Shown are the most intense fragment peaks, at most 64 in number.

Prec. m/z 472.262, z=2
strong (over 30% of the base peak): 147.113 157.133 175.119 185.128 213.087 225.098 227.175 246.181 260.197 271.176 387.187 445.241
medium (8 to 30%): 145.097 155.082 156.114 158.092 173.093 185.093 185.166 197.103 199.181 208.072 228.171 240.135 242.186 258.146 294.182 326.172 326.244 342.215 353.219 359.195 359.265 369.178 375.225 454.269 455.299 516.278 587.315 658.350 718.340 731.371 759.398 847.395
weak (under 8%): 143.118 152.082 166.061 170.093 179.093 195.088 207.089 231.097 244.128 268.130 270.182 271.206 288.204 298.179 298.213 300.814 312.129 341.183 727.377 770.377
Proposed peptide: ALTAAAPGSGK
Probability correct: 0.99
Matched intensity: 19%
Backbone bonds with an ion: 6 of 10
Precursor neutral mass: 942.509 Da
Peak identities:
  147.113 y1
  185.128 b2
  157.133 a2
  445.241 y5
  587.315 y7
  759.398 y9
  658.350 y8
  516.278 y6

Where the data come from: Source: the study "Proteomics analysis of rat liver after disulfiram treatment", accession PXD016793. Species of origin: Rattus norvegicus. The sample: strain: Sprague-Dawley; material: liver; treatment: disulfiram; dose: 100 mg/kg body weight; medium: standard diet; time: 12 weeks. Proteolysis: trypsin. Spectra were acquired by HCD fragmentation; the instrument was Q Exactive.